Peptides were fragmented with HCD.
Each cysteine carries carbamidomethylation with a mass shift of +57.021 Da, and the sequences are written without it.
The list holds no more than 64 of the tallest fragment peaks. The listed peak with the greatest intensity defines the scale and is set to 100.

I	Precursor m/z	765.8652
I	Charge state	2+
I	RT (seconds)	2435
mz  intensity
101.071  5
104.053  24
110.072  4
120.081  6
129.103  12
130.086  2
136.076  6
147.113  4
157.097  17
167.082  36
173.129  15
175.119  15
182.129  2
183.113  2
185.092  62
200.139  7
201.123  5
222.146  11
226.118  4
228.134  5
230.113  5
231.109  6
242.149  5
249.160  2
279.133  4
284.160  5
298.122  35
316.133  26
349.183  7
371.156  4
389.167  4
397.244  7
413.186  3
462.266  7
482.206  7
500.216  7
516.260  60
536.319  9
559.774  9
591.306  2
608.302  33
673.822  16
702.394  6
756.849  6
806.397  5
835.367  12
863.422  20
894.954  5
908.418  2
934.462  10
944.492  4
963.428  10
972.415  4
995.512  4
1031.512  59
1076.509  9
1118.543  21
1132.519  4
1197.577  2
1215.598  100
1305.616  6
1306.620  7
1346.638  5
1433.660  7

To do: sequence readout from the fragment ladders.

In neutral form, the 2+ precursor at m/z 765.8652 has a mass of 1529.716 Da.

y-ion ladder, read starting at the C-terminus, from H2O plus a proton (19.018):
y1 175.119: +156.101 = R
y3 349.183: +174.064 = perhaps S + S
y4 462.266: +113.083 = L/I
y5 591.306: +129.040 = E
y7 806.397: +215.091 = possibly N + T, or Q + S
y8 863.422: +57.025 = G
y9 934.462: +71.040 = A
y10 1031.512: +97.050 = P
y11 1118.543: +87.031 = S
y12 1215.598: +97.055 = P
y13 1346.638: +131.040 = M
y14 1433.660: +87.022 = S
Last y ion to MH+: 97.06 = P

b-ion series, N-terminus onward, starting at 1.007 (a proton):
b2 185.092: +184.085 = possibly P + S
b3 316.133: +131.041 = M
b4 413.186: +97.053 = P
b5 500.216: +87.030 = S

That gives PSMPSPAG(215.091 Da)EL(174.064 Da)R; these steps do not settle the rest. I and L are not distinguished.

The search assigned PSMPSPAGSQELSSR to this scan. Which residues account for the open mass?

Gap 215.091 -> SQ (215.091)
Gap 174.064 -> SS (174.064)
The peptide's calculated mass is 1529.714 Da.

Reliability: confident, 99%
Labelled peaks: 175.119 y1 +R | 349.183 y3 +SS | 462.266 y4 +L | 591.306 y5 +E | 806.397 y7 +SQ | 863.422 y8 +G | 934.462 y9 +A | 1031.512 y10 +P | 516.260 y10++ | 1118.543 y11 +S | 559.774 y11++ | 1215.598 y12 +P | 608.302 y12++ | 1346.638 y13 +M | 673.822 y13++ | 1433.660 y14 +S | 185.092 b2 +PS | 316.133 b3 +M | 413.186 b4 +P | 500.216 b5 +S | 1197.577 y12-H2O | 167.082 b2-H2O | 298.122 b3-H2O | 482.206 b5-H2O | 157.097 a2 | 173.129 int(LS-CO) | 183.113 int(LS-H2O) | 201.123 int(LS) | 226.118 int(PAG) | 101.071 immonium Q | 104.053 immonium M